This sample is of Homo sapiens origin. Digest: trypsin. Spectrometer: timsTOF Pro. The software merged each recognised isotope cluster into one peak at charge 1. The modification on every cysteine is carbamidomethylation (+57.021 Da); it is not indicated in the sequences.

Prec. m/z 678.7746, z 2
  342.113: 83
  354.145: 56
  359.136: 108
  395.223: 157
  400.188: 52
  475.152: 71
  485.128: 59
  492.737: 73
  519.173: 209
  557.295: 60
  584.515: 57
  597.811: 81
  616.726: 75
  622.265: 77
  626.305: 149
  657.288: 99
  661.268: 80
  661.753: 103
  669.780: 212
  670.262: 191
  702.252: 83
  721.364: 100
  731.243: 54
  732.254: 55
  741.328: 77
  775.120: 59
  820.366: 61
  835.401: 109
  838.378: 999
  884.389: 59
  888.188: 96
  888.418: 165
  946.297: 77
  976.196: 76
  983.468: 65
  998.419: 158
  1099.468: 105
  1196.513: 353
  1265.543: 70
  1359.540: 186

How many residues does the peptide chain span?
Residues: 11.

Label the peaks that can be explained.
b_3 = 359.136; y_3 = 395.223; b_4 = 519.173; y_5 = 626.305; precursor-H2O^2 = 669.780; precursor-NH3^2 = 670.262; b_6 = 731.243; y_6 = 741.328; y_7-H2O = 820.366; y_7 = 838.378; y_8 = 998.419; y_9 = 1099.468; y_10 = 1196.513

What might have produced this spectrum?
CPTCPDACTFK [0.99]

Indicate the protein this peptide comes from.
Integrin beta-3 (ITGB3, P05106), residues 627 to 637.